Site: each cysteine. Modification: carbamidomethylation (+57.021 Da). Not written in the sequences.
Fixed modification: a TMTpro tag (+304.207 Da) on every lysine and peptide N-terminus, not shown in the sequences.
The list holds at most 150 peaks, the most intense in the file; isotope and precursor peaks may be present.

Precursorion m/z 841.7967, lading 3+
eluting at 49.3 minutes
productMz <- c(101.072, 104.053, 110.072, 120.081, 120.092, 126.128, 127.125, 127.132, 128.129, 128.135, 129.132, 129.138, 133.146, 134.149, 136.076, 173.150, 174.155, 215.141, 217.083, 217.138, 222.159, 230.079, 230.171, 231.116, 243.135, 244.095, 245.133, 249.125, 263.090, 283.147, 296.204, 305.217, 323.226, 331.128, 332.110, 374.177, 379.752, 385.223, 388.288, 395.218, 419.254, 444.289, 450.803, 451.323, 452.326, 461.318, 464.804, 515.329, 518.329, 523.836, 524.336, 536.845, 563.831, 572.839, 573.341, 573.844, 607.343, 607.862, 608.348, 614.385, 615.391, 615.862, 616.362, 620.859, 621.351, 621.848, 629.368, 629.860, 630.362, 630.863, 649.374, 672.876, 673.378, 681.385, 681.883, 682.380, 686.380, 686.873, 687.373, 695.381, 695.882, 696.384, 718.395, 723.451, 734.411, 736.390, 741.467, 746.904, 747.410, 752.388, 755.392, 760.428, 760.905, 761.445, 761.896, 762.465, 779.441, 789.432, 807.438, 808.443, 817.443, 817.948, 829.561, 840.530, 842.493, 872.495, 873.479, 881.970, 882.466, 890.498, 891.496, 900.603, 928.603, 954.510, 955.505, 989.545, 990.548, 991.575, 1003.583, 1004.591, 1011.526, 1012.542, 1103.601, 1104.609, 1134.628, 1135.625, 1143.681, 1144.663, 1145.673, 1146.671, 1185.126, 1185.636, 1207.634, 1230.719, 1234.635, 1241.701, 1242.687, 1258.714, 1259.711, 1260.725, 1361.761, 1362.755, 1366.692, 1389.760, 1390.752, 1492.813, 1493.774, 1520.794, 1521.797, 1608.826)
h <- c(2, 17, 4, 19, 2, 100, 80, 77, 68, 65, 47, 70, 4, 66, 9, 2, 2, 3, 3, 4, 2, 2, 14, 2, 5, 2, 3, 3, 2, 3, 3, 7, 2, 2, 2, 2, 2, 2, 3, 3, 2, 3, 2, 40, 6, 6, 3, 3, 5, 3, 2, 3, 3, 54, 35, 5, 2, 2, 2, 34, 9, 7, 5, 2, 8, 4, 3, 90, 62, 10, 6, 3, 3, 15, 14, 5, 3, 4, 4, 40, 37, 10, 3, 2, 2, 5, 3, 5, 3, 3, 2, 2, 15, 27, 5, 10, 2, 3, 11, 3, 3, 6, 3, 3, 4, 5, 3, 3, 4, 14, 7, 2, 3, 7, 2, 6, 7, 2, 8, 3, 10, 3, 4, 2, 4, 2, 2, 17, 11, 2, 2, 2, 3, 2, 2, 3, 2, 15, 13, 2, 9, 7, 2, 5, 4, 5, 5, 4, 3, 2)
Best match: RPLSVATDNMMLEFYK, 99%
PTMs: only the fixed ones | Mass error: +6.4 ppm | Share of listed intensity explained: 81% | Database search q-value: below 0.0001
Annotated peaks: 104.053 = imm(M) | 120.081 = imm(F) | 126.128 = tag reporter | 127.125 = tag reporter | 127.132 = tag reporter | 128.129 = tag reporter | 128.135 = tag reporter | 129.132 = tag reporter | 129.138 = tag reporter | 133.146 = tag reporter | 134.149 = tag reporter | 136.076 = imm(Y) | 215.141 = int LE-CO | 217.083 = int TD | 217.138 = int ML-CO | 230.079 = int DN | 243.135 = int LE | 245.133 = int ML | 263.090 = int MM | 305.217 = cleaved tag | 331.128 = int TDN | 374.177 = int MLE | 379.752 = b(4)(2+) | 451.323 = y(1) | 452.326 = y(1) M+1 | 461.318 = b(1) | 464.804 = b(6)(2+) | 515.329 = b(7)(2+) | 563.831 = b(8)-H2O(2+) | 572.839 = b(8)(2+) | 573.341 = b(8)(2+) M+1 | 573.844 = b(8)(2+) M+2 | 614.385 = y(2) | 615.391 = y(2) M+1 | 620.859 = b(9)-H2O(2+) | 621.351 = b(9)-NH3(2+) | 621.848 = b(9)-NH3(2+) M+1 | 629.860 = b(9)(2+) | 630.362 = b(9)(2+) M+1 | 630.863 = b(9)(2+) M+2 | 686.380 = b(10)-H2O(2+) | 686.873 = b(10)-NH3(2+) | 687.373 = b(10)-NH3(2+) M+1 | 695.381 = b(10)(2+) | 695.882 = b(10)(2+) M+1 | 696.384 = b(10)(2+) M+2 | 741.467 = b(4)-NH3 | 752.388 = b(11)-NH3(2+) | 760.905 = b(11)(2+) | 817.443 = b(12)(2+) | 817.948 = b(12)(2+) M+1 | 872.495 = y(4)-H2O | 873.479 = y(4)-NH3 | 881.970 = b(13)(2+) | 882.466 = b(13)(2+) M+1 | 890.498 = y(4) | 891.496 = y(4) M+1 | 900.603 = a(6) | 928.603 = b(6) | 1003.583 = y(5) | 1004.591 = y(5) M+1 | 1134.628 = y(6) | 1135.625 = y(6) M+1 | 1144.663 = b(8) | 1145.673 = b(8) M+1 | 1146.671 = b(8) M+2 | 1230.719 = a(9) | 1258.714 = b(9) | 1259.711 = b(9) M+1 | 1260.725 = b(9) M+2 | 1361.761 = a(10) | 1362.755 = a(10) M+1 | 1389.760 = b(10) | 1390.752 = b(10) M+1 | 1520.794 = b(11) | 1521.797 = b(11) M+1

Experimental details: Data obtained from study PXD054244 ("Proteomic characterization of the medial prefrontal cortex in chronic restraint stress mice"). The sample material stems from Mus musculus. Conditions of this sample: material: medial prefrontal cortex. The proteins had been digested by trypsin. Data were collected on Orbitrap Fusion Lumos.